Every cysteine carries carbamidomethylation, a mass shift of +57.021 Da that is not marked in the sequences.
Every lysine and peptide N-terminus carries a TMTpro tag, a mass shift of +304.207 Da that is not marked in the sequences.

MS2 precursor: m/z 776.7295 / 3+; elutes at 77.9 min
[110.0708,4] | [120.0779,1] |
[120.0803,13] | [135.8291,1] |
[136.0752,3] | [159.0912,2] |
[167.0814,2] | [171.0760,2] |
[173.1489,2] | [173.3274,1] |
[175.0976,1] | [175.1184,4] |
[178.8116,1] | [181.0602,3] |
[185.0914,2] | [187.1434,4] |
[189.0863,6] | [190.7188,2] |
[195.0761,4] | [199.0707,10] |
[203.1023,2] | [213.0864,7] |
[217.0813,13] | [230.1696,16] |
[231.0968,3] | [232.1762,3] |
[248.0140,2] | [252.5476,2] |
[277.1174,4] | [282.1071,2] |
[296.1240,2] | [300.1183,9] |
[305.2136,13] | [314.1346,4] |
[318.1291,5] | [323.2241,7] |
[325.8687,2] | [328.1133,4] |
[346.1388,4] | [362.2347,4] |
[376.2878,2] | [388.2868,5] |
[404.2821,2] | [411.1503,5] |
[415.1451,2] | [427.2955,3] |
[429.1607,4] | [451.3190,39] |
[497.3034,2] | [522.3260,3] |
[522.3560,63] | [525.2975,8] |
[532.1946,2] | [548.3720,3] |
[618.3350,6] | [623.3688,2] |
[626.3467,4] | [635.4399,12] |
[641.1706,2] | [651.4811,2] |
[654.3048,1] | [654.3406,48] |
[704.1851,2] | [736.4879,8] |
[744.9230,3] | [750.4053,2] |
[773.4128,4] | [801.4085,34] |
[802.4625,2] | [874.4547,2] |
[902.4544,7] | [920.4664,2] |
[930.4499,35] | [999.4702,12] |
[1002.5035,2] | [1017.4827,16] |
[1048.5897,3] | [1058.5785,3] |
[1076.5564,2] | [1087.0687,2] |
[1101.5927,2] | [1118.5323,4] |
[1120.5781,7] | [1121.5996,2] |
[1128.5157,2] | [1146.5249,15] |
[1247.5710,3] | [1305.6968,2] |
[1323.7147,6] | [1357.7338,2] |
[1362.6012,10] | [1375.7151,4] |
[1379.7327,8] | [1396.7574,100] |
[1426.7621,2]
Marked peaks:
Imm-F 120.08
Imm-Y 136.08
ES-CO internal 189.09
ES-H2O internal 199.07
ET-CO internal 203.10
ET-H2O internal 213.09
ES internal 217.08
ET internal 231.10
EF internal 277.12
SET-H2O internal 300.12
cleaved tag 305.21
SET internal 318.13
b1 362.23
y1 451.32
a2 497.30
y2 522.36
b2 525.30
a3 626.35
y3 635.44
b3 654.34
y4 736.49
a4 773.41
b4 801.41
a5 902.45
b5 930.45
b6-H2O 999.47
b6 1017.48
a7 1118.53
b7-H2O 1128.52
b7 1146.52
b8 1247.57
b9 1362.60
Candidates: {"GYEFESETDTETIAK": "99%"}
Chemical formula: C90[13C]14H160N18[15N]4O37 | Precursor error: +0.0 ppm | Explained intensity: 59% | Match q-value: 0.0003 | From protein: Glutamine--fructose-6-phosphate aminotransferase [isomerizing] 2 (Gfpt2, Q9Z2Z9) | Location: 137-151 | Species: Mus musculus | Residues the ladder does not order: T10-E11

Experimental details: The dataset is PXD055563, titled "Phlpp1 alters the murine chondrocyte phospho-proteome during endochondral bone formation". The sample material stems from Mus musculus. Sample details: material: chondrocytes; extract: total protein (unenriched); fraction: 02. Proteins were cut into peptides with trypsin. MS used: Orbitrap Fusion Lumos.